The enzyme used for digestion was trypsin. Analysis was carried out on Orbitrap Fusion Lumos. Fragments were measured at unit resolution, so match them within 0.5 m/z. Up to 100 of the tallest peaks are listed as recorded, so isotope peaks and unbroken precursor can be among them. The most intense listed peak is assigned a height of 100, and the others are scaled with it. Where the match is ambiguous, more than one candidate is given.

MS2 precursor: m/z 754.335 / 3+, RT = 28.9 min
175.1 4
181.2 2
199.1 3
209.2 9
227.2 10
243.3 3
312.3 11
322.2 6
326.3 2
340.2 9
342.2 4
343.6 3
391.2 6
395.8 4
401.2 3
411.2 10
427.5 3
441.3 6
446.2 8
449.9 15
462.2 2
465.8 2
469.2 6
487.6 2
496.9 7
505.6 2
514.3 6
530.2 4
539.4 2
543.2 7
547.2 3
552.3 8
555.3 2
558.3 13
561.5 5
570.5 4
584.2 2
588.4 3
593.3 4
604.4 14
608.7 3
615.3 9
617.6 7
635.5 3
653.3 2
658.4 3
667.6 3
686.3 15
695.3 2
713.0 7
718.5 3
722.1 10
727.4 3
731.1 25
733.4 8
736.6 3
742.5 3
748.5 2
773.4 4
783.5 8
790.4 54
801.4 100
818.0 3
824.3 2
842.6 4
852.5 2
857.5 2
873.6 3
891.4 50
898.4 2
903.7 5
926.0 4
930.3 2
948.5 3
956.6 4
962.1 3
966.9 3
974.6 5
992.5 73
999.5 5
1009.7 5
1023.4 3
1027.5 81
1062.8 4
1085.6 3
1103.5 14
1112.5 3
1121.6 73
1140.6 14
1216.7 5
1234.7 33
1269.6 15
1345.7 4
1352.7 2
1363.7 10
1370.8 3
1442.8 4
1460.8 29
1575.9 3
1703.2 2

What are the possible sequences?
HAMAFGADPELETTGEYEHR
Assignment confidence: very high, 99%

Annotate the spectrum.
175.1 -> y1 | 181.2 -> a2 | 209.2 -> b2 | 312.3 -> y2 | 322.2 -> b3-H2O | 340.2 -> b3 | 395.8 -> y6^2 | 401.2 -> b8^2 | 411.2 -> b4 | 441.3 -> y3 | 446.2 -> y7^2 | 449.9 -> b9^2 | 514.3 -> b10^2 | 558.3 -> b5 | 604.4 -> y4 | 615.3 -> b6 | 658.4 -> a7 | 686.3 -> b7 | 722.1 -> y12-H2O^2 | 731.1 -> y12^2 | 733.4 -> y5 | 736.6 -> b14^2 | 783.5 -> b8-H2O | 790.4 -> y6 | 801.4 -> b8 | 852.5 -> y15^2 | 891.4 -> y7 | 898.4 -> b9 | 926.0 -> y16^2 | 974.6 -> y8-H2O | 992.5 -> y8 | 1103.5 -> y9-H2O | 1121.6 -> y9 | 1140.6 -> b11 | 1234.7 -> y10 | 1269.6 -> b12 | 1345.7 -> y11-H2O | 1363.7 -> y11 | 1370.8 -> b13 | 1460.8 -> y12

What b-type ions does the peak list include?
b2, b3, b4, b5, b6, b7, b8, b9, b10, b11, b12, b13 and b14.

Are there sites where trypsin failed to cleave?
None present.

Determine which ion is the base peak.
Peak m/z 801.4 -> b8: the first 8 residues (HAMAFGAD), charge 1+.